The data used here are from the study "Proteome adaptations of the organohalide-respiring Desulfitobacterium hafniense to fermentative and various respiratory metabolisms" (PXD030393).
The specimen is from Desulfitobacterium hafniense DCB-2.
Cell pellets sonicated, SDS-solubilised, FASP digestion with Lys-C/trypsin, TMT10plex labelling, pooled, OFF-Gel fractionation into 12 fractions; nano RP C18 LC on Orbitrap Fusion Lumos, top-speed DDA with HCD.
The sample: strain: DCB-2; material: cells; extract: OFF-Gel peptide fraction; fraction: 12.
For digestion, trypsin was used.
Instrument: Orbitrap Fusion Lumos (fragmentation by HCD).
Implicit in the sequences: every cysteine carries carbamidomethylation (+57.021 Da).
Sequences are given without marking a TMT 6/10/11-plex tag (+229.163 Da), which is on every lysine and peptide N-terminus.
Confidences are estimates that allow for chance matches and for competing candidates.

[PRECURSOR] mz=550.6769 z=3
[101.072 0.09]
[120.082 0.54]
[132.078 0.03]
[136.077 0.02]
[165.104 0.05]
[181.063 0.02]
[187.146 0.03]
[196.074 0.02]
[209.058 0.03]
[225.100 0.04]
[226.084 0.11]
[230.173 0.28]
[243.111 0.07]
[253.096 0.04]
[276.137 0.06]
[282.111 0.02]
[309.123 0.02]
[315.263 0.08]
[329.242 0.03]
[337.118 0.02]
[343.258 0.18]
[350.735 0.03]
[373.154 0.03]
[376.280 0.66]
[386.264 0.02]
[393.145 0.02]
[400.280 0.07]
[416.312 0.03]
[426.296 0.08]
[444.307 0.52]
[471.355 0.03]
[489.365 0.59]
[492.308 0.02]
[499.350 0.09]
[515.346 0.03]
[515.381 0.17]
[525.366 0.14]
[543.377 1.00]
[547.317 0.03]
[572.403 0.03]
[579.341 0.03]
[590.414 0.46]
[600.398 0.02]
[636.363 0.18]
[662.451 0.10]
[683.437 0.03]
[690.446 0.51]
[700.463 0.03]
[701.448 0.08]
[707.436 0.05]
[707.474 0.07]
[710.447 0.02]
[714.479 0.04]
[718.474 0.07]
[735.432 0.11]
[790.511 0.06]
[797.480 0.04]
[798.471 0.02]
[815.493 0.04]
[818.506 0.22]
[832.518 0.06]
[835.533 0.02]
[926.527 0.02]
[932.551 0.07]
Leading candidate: ITVFQNQTLK
Match probability: 99%
Molecular formula: C70[13C]8H130N16[15N]2O20 | Calculated monoisotopic mass: 1648.9918 Da | Intensity explained: 81% | Cleavages seen: 9 of 9 | Protein: Cell division protein (Dhaf_2994, B8FYU4) | Protein positions: 525-534 | Neutral mass: 1649.009 Da | Order taken from the database: none
Peak labels: 101.072 is imm Q | 120.082 is imm F | 230.173 is whole tag | 243.111 is int QN | 276.137 is int FQ | 315.263 is a1 | 343.258 is b1 | 350.735 is y4-H2O(2+) | 376.280 is y1 | 416.312 is a2 | 426.296 is b2-H2O | 444.307 is b2 | 471.355 is y2-H2O | 489.365 is y2 | 515.381 is a3 | 525.366 is b3-H2O | 543.377 is b3 | 572.403 is y3-H2O | 590.414 is y3 | 662.451 is a4 | 690.446 is b4 | 700.463 is y4-H2O | 701.448 is y4-NH3 | 718.474 is y4 | 790.511 is a5 | 815.493 is y5-NH3 | 818.506 is b5 | 832.518 is y5 | 932.551 is b6